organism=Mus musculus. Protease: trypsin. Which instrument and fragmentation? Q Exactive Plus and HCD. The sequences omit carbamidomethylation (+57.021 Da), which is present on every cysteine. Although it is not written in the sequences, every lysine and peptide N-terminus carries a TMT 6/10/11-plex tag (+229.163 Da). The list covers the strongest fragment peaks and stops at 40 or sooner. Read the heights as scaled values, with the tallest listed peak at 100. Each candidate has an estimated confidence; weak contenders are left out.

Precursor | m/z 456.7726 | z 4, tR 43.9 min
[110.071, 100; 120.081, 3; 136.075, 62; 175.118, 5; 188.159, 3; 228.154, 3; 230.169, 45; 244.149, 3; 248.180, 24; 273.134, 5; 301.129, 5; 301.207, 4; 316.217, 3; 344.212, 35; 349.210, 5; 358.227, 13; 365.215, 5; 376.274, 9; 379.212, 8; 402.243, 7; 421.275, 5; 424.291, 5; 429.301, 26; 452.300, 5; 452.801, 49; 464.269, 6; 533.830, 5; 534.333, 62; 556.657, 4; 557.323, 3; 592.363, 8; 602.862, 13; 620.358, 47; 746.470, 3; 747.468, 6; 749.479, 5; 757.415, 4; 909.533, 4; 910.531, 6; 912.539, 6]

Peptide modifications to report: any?
Modifications to report: none.

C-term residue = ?
It is lysine (K).

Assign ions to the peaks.
- 376.274: y1+
- 424.291: y3++
- 452.801: y4++
- 534.333: y5++
- 602.862: y6++
- 402.243: y6+++
- 344.212: b1+
- 620.358: b3+
- 757.415: b4+
- 379.212: b4++
- 316.217: a1+
- 429.301: a2+
- 592.363: a3+
- 912.539: precursor++
- 273.134: int(YH-CO)
- 301.129: int(YH)
- 110.071: imm. H
- 136.075: imm. Y
- 230.169: tag ion

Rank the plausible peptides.
NIYHYGNKK
ID confidence: 99%
Next best: none found